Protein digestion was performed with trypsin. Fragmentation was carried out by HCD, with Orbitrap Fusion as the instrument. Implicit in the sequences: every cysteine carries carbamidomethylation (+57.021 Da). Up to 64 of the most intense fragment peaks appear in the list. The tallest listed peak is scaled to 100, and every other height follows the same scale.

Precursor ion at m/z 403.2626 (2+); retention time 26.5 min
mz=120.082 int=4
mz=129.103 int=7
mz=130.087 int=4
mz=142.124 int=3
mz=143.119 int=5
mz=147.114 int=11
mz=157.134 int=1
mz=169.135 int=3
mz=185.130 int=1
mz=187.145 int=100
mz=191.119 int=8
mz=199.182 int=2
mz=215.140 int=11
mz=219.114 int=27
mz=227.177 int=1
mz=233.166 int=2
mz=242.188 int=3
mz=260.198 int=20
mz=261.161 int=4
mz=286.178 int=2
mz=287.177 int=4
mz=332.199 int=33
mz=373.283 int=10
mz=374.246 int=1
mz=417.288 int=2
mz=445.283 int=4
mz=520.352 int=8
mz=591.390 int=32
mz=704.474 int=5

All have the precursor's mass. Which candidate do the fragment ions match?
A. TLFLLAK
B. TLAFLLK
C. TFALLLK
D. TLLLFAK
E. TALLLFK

Option B.

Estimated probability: 0.99
Labelled peaks: 187.15 [a2], 332.20 [internal-LAF], 591.39 [y5], 219.11 [internal-AF], 260.20 [y2], 147.11 [y1], 215.14 [b2], 373.28 [y3], 520.35 [y4], 191.12 [internal-AF-CO], 129.10 [y1-H2O], 704.47 [y6], 261.16 [internal-FL], 130.09 [y1-NH3], 120.08 [Imm-F], 445.28 [internal-LAFL], 242.19 [y2-H2O], 199.18 [internal-LL-CO], 233.17 [internal-FL-CO], 286.18 [b3], 185.13 [internal-LA], 157.13 [internal-LA-CO], 227.18 [internal-LL], 374.25 [internal-FLL]